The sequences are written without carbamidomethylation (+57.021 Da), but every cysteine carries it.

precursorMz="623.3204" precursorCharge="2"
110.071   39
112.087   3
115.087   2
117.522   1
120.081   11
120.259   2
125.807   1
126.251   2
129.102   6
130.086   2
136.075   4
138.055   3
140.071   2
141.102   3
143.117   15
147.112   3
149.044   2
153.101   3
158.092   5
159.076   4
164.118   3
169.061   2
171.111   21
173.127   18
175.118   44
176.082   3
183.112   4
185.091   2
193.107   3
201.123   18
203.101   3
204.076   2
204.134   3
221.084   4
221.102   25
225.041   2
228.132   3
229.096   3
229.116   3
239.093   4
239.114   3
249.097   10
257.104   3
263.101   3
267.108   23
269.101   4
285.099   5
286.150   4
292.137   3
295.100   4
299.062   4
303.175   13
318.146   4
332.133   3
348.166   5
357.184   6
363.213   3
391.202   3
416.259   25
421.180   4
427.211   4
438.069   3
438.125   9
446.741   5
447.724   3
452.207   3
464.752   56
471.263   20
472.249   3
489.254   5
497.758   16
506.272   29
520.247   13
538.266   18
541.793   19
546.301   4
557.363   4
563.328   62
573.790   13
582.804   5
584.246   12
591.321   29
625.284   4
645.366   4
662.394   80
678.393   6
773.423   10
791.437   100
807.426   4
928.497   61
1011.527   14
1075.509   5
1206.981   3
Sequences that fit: {"VAM[Oxidation]HEVFLQR": 0.99}
Modifications: oxidation on M3 | Theoretical neutral mass: 1244.6336 Da | Precursor error: -5.9 ppm | Intensity explained: 73% | Source protein: Sorting nexin-32 (SNX32, Q86XE0) | Protein positions: 135-144 | Taxon: Homo sapiens | Residues the ladder does not order: none
Interpreted peaks: y1 +R (175.118) | y2 +Q (303.175) | y3 +L (416.259) | y4 +F (563.328) | y5 +V (662.394) | y6 +E (791.437) | y7 +H (928.497) | y7^2 (464.752) | y8^2 +M[Oxidation] (538.266) | y9^2 +A (573.790) | b2 +VA (171.111) | b3 +M[Oxidation] (318.146) | b5 +HE (584.246) | y1-NH3 (158.092) | y2-NH3 (286.150) | y4-NH3 (546.301) | y5-NH3 (645.366) | y6-H2O (773.423) | y8-CH4SO (1011.527) | y8-CH4SO^2 (506.272) | b2-H2O (153.101) | b5-CH4SO (520.247) | a2 (143.117) | p-CH4SO^2 (591.321) | int. EV-CO (201.123) | int. EV (229.116) | int. HE-CO (239.114) | int. HE-H2O (249.097) | int. M[Oxidation]H-CO (257.104) | int. HE (267.108) | int. M[Oxidation]H (285.099) | imm(H) (110.071) | imm(R-NH3) (112.087) | imm(F) (120.081)

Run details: Source species: Homo sapiens. Spectra were acquired by HCD fragmentation.